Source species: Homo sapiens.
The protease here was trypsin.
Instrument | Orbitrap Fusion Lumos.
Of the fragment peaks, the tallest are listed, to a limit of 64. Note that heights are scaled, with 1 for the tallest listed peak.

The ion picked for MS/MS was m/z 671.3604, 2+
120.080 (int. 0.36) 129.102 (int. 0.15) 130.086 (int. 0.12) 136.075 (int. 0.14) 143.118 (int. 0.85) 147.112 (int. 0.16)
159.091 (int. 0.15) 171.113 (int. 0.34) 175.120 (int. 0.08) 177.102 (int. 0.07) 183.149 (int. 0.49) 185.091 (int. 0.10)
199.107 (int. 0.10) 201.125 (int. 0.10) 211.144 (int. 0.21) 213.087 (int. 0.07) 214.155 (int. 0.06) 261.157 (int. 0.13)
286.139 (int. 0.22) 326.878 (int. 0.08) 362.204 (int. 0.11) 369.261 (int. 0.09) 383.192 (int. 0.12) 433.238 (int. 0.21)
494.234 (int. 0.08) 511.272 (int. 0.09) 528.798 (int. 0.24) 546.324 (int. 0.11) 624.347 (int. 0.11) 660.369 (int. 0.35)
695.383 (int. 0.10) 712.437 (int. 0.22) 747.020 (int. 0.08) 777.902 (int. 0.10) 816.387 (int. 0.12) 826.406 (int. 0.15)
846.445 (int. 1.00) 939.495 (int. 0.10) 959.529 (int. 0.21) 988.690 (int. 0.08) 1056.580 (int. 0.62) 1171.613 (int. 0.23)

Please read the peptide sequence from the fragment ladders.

Neutral precursor mass: 1340.706 Da, from m/z 671.3604 at charge 2+.

Beginning at water plus a proton (19.018), read the y ions from the C-terminus:
y1 147.112: +128.094 = K
y2 261.157: +114.045 = N
y3 362.204: +101.047 = T
y4 433.238: +71.034 = A
y5 546.324: +113.086 = L/I
y6 660.369: +114.045 = N
y7 846.445: +186.076 = W
y8 959.529: +113.084 = L/I
y9 1056.580: +97.051 = P
y10 1171.613: +115.033 = D
Beyond the last y ion, up to the whole peptide (MH+): 170.10 = a gap that fits A + V, or G + L/I (order open)

b series, reading in from the N-terminus, initial value a proton (1.007):
b2 171.113: +170.106 = a gap that fits A + V, or G + L/I (order open)
b3 286.139: +115.026 = D
b4 383.192: +97.053 = P

These steps get as far as <170.106>DPLWNLATNK, leaving the gaps open. Mass does not tell L from I, so L stands for either.

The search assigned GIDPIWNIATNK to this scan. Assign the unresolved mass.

- GI: calculated 170.106, observed 170.106
Total: 1340.709 Da calculated, 1340.706 Da from the precursor.

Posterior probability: 99%
Annotated peaks:
mz,ion
129.102,y1-H2O
130.086,y1-NH3
143.118,a2
147.112,y1
159.091,Imm-W
171.113,b2
183.149,int(PI-CO)
185.091,int(DP-CO)
211.144,int(PI)
213.087,int(DP)
261.157,y2
286.139,b3
362.204,y3
383.192,b4
433.238,y4
528.798,y9++
546.324,y5
624.347,int(PIWNI)
660.369,y6
695.383,int(PIWNIA)
846.445,y7
959.529,y8
1056.580,y9
1171.613,y10